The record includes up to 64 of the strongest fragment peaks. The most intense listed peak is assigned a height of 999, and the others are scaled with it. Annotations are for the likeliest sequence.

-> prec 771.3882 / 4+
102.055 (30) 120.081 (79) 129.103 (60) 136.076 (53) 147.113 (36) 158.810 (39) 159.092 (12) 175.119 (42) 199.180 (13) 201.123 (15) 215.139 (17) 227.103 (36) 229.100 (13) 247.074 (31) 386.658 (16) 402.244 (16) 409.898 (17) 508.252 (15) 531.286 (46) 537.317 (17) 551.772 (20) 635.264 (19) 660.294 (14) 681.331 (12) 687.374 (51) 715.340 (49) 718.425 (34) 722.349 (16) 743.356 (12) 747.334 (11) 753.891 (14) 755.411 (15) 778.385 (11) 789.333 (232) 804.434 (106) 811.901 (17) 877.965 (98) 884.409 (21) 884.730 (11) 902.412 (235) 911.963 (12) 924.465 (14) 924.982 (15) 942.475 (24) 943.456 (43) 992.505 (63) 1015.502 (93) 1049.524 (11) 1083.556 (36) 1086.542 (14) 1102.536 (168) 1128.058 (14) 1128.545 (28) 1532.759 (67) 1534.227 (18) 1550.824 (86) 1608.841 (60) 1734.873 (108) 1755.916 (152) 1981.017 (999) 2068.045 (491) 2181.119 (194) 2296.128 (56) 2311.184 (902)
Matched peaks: y1 = 175.119 | y4 = 402.244 | y5 = 531.286 | y7 = 687.374 | y15 = 1550.824 | y16(2+) = 804.434 | y17(2+) = 877.965 | y18(2+) = 942.475 | y19 = 1981.017 | y20 = 2068.045 | y21 = 2181.119 | b6 = 660.294 | b7 = 789.333 | b8 = 902.412 | b9 = 1015.502 | b9(2+) = 508.252 | b10 = 1102.536 | b10(2+) = 551.772 | b7-NH3(2+) = 386.658 | b8-H2O = 884.409 | LS internal = 201.123 | PE internal = 227.103 | imm E = 102.055 | imm F = 120.081
Candidates, best first:
  RGSMNNELLSPEFGPVRDPLADGVEGLGR | 90%
Formula: C131H212N40O44S | Error: -2.1 ppm | Precursor neutral mass: 3081.524 Da | Stretches of unproven order: R1-N6, P15-D22, G23-V24, G26-G28

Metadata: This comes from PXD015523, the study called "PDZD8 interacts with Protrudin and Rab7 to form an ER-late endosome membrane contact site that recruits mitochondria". This one is from Homo sapiens. DSP-crosslinked HCT116 lysates; antibody pull-down on protein G magnetic beads, on-column trypsin digestion, C18 StageTips; 50 cm PepMap column, 140 min gradient, Q Exactive Plus, data-dependent top-10 HCD; MaxQuant/Andromeda peak lists. Sample conditions: strain: HCT116; material: cells; treatment: DSP crosslinking; extract: immunoprecipitation, on-bead tryptic digest. Proteins were proteolysed with trypsin. The mass spectrometer used for acquisition was Q Exactive Plus. Fragments with a clear isotope pattern were recalculated as singly charged ions.